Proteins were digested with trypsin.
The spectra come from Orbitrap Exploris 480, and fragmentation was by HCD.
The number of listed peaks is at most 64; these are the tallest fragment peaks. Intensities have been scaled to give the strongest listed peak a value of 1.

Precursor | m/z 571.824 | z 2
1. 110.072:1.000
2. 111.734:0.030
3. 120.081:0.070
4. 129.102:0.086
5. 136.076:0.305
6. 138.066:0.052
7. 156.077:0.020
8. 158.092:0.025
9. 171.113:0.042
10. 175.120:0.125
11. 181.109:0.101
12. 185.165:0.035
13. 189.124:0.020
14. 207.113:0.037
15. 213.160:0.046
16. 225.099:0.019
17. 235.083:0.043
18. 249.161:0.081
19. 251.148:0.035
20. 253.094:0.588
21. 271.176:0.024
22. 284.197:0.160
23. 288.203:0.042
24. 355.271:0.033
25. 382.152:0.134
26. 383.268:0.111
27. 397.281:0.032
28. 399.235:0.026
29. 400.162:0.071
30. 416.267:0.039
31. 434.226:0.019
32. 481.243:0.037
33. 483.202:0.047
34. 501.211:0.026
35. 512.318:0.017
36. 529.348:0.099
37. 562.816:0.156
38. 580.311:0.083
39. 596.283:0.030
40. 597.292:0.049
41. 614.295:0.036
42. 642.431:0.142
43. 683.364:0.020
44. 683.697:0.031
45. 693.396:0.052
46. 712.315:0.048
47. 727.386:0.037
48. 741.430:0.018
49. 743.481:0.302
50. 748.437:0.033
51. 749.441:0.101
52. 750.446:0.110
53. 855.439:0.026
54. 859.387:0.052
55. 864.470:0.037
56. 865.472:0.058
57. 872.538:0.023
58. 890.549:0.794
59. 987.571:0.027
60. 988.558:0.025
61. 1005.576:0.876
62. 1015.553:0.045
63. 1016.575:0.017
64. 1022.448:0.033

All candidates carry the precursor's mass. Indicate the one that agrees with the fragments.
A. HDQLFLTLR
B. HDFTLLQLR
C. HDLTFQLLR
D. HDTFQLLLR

Answer: B

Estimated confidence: 99%
Peak annotations: 110.072 (H immonium); 120.081 (F immonium); 158.092 (y1-NH3); 175.120 (y1); 225.099 (a2); 235.083 (b2-H2O); 253.094 (b2); 271.176 (y2-NH3); 288.203 (y2); 382.152 (b3-H2O); 399.235 (y3-NH3); 400.162 (b3); 416.267 (y3); 483.202 (b4-H2O); 501.211 (b4); 512.318 (y4-NH3); 529.348 (y4); 562.816 (precursor-H2O²⁺); 596.283 (b5-H2O); 614.295 (b5); 642.431 (y5); 727.386 (b6); 743.481 (y6); 855.439 (b7); 872.538 (y7-H2O); 890.549 (y7); 987.571 (y8-H2O); 988.558 (y8-NH3); 1005.576 (y8)
Likely interfering peptide: HLTEVLYFDYGTEK [z=3] - 434.226 (y4); 481.243 (b4); 580.311 (b5); 597.292 (y5); 693.396 (b6); 712.315 (y6); 859.387 (y7); 1022.448 (y8)